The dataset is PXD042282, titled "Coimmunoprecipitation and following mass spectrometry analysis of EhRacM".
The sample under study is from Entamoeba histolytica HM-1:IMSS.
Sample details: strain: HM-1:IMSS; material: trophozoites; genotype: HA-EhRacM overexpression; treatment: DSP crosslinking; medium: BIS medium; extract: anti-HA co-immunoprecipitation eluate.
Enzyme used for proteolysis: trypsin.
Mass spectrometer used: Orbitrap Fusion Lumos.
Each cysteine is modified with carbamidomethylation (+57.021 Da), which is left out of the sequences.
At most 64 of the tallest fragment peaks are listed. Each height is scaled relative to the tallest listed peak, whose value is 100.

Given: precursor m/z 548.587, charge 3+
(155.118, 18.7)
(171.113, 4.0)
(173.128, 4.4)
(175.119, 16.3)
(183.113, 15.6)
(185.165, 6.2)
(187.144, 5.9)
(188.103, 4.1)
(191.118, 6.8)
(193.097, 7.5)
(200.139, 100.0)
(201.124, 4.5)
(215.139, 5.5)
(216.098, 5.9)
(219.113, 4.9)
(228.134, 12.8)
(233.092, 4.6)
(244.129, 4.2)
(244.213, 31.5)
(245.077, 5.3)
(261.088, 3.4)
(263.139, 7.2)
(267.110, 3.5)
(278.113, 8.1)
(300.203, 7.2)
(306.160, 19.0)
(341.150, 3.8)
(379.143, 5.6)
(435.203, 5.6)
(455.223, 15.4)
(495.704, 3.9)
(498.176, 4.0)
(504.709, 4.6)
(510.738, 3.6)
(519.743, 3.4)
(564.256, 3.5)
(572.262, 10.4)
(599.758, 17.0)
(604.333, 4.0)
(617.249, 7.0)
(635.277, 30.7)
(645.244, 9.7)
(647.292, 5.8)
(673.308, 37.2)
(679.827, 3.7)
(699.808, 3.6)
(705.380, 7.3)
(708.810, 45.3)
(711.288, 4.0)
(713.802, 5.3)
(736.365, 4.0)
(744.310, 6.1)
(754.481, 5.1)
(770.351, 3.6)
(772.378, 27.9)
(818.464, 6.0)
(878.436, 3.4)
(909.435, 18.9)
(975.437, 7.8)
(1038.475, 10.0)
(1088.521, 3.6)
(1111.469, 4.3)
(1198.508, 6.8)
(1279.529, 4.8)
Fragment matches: {"internal-VT-CO": 173.128, "y1": 175.119, "internal-VT-H2O": 183.113, "internal-FA-CO": 191.118, "a2": 200.139, "internal-VT": 201.124, "internal-FA": 219.113, "b2": 228.134, "internal-EH": 267.110, "y2": 306.160, "internal-FAC": 379.143, "y3": 435.203, "y7++": 455.223, "internal-ACEH": 498.176, "y8-H2O++": 510.738, "y8++": 519.743, "y4": 572.262, "y9++": 599.758, "y10++": 635.277, "y5": 673.308, "y11-H2O++": 699.808, "y11++": 708.810, "y6": 772.378, "y7": 909.435, "y8": 1038.475, "y9": 1198.508}
Candidate: NIFACEHVTHEMR (prob. 99%)
PTMs: only the fixed ones; Molecular formula: C69H106N22O21S2; Share of listed intensity explained: 64%; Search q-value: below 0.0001; Precursor neutral mass: 1642.739 Da; Order not fixed by the main ion series: N1-I2